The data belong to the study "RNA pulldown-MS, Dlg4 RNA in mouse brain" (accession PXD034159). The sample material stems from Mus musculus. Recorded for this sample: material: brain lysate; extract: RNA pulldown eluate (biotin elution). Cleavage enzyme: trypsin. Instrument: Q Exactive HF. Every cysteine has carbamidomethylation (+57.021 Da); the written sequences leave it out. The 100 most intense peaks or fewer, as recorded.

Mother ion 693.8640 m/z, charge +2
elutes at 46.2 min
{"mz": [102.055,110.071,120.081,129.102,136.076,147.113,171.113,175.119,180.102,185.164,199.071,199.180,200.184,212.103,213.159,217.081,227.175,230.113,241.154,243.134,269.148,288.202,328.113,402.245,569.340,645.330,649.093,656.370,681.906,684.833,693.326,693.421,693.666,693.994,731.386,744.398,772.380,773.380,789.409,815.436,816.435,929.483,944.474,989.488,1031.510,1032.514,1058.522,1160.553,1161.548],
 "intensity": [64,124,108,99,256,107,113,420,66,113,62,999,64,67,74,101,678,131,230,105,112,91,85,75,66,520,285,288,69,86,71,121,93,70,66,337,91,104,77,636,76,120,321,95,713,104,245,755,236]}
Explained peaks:
ion	m/z
y1 +R	175.119
y2 +L	288.202
y3 +N	402.245
y5 +NE	645.330
y6 +V	744.398
y7 +A	815.436
y8 +E	944.474
y9 +S	1031.510
y10 +E	1160.553
b2 +LL	227.175
a2	199.180
internal AV	171.113
internal ES-18	199.071
internal ES	217.081
internal LE	243.134
imm(E)	102.055
a2 13C	200.184
y7 13C	816.435
y9 13C	1032.514
y10 13C	1161.548
Candidate: LLESEAVNENLR - very strong
PTMs: none
Chemical formula: C58H99N17O22
Calculated mass: 1385.7151 Da
Backbone bonds with an ion: 9 of 11
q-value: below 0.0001
Protein match: Kinesin-like protein KIF21A (Kif21a, Q9QXL2)
Location: 493-504
Species: Mus musculus
Observed mass: 1385.713 Da
Residues the ladder does not order: N8-E9